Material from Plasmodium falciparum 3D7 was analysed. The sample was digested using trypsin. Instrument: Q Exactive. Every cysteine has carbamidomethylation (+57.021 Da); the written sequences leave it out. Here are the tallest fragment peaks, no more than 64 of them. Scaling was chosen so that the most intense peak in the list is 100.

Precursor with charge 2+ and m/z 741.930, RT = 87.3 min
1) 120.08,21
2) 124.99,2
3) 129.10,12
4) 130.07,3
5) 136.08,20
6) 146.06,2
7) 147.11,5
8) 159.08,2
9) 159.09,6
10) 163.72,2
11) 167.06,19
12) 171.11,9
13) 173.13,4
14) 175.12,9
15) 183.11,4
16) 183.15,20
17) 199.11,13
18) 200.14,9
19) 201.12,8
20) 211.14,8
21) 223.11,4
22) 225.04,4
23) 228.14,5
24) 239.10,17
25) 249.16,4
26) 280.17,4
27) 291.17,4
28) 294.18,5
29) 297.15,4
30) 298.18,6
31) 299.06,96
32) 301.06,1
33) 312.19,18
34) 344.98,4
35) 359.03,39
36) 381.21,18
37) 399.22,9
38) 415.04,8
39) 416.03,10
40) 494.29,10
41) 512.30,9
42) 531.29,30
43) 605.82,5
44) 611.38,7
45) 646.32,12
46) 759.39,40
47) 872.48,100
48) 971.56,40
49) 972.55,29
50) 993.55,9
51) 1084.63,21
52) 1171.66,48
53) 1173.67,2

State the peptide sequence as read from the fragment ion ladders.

The precursor at m/z 741.930, charge 2+, has a neutral mass of 1481.845 Da.

In the y series, reading runs from the C-terminus and begins at water plus a proton (19.018):
y1 175.12: +156.10 = R
y? 531.29: +356.17 = an unassigned stretch
y? 646.32: +115.03 = D
y? 759.39: +113.07 = L/I
y? 872.48: +113.09 = L/I
y? 971.56: +99.08 = V
y? 1084.63: +113.07 = L/I
y? 1171.66: +87.03 = S
From the last y ion to the whole peptide (MH+): 311.19 = an unassigned stretch

b ions: N-terminus first, starting mass one proton (1.007):
b2 199.11: +198.10 = perhaps P + T (order unknown)
b3 312.19: +113.08 = L/I
b4 399.22: +87.03 = S
b5 512.30: +113.08 = L/I
b6 611.38: +99.08 = V

Together the steps give <gap 198.10>LSLVLLD<gap 356.17>R, with each open stretch written as its mass. Any L could be I.

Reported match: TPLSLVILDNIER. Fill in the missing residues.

198.10 Da is TP, whose residues add up to 198.100.
356.17 Da is NIE, whose residues add up to 356.170.
Its calculated mass is 1481.845 Da, and the precursor gives 1481.845.

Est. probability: 0.99
Explained peaks: 171.11: a(2), 173.13: int. LS-28, 175.12: y(1), 183.11: int. LS-18, 183.15: int. PL-28, 199.11: b(2), 200.14: int. NI-28, 201.12: int. LS, 211.14: int. PL, 228.14: int. NI, 280.17: int. PLS-18, 294.18: b(3)-18, 298.18: int. PLS, 312.19: b(3), 381.21: b(4)-18, 399.22: b(4), 494.29: b(5)-18, 512.30: b(5), 531.29: y(4), 611.38: b(6), 646.32: y(5), 759.39: y(6), 872.48: y(7), 971.56: y(8), 1084.63: y(9), 1171.66: y(10)